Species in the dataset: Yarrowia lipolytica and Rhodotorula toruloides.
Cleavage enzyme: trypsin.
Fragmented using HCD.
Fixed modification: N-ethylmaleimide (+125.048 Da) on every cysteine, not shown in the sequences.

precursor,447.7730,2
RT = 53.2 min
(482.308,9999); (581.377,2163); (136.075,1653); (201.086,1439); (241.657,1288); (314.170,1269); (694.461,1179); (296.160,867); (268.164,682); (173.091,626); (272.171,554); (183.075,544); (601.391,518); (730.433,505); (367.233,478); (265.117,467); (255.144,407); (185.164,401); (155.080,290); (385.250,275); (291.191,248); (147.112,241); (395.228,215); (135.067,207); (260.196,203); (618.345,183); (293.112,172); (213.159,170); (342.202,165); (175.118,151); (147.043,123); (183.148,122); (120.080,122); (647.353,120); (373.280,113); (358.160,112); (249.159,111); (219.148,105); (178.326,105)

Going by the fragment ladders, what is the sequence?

The precursor at m/z 447.7730, charge 2+, has a neutral mass of 893.531 Da.

In the y series, reading runs from the C-terminus and begins at water plus a proton (19.018):
y1 175.118: +156.100 = R
y2 272.171: +97.053 = P
y3 385.250: +113.079 = L/I
y4 482.308: +97.058 = P
y5 581.377: +99.069 = V
y6 694.461: +113.084 = L/I
From: last y ion; to: whole peptide (MH+); difference: 200.08 = a mass that would fit A + E

b ladder (N-terminus first), start = proton (1.007):
b2 201.086: +200.079 = a mass that would fit A + E
b3 314.170: +113.084 = L/I

The steps fix [200.079]LVPLPR, where a mass stands for residues that they leave open. Each L may be isoleucine.

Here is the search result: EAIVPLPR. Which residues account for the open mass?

The gap of 200.079 is EA, calculated 200.080.
Whole peptide: calculated 893.533 Da, measured 893.531.

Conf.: very high, 99%
Identified fragments: a2 (173.091) | y1 (175.118) | b2-H2O (183.075) | internal IV-CO (185.164) | b2 (201.086) | internal IV (213.159) | y4++ (241.657) | y2-NH3 (255.144) | y2 (272.171) | y5++ (291.191) | b3-H2O (296.160) | b3 (314.170) | y3 (385.250) | b4-H2O (395.228) | y4 (482.308) | y5 (581.377) | y6 (694.461)